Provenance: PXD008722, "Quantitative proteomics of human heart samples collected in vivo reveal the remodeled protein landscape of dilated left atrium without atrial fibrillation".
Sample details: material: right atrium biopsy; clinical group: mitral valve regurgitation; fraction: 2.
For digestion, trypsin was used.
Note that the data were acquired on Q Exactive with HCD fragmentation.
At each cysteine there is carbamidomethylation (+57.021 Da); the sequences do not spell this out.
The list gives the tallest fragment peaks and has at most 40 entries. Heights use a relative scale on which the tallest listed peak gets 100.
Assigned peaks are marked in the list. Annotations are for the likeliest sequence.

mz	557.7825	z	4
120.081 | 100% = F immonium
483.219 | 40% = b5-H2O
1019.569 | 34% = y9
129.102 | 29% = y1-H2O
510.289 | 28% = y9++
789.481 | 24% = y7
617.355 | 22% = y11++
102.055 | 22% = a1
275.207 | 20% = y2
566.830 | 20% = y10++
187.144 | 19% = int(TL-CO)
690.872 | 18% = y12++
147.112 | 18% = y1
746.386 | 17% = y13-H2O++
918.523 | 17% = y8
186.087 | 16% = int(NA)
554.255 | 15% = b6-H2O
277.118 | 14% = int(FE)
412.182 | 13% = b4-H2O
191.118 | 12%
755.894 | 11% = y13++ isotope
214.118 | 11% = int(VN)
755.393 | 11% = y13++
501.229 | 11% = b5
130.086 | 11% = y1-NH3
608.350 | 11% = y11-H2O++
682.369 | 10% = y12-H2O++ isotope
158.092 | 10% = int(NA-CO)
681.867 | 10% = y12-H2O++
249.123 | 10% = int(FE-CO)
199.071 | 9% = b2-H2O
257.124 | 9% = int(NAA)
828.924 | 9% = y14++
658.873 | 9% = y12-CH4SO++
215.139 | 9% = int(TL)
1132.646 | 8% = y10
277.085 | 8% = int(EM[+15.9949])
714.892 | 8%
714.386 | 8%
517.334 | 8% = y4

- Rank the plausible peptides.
  ESVNAAFEM[+15.9949]TLTEGSKLEKK
ID confidence: confident, 99%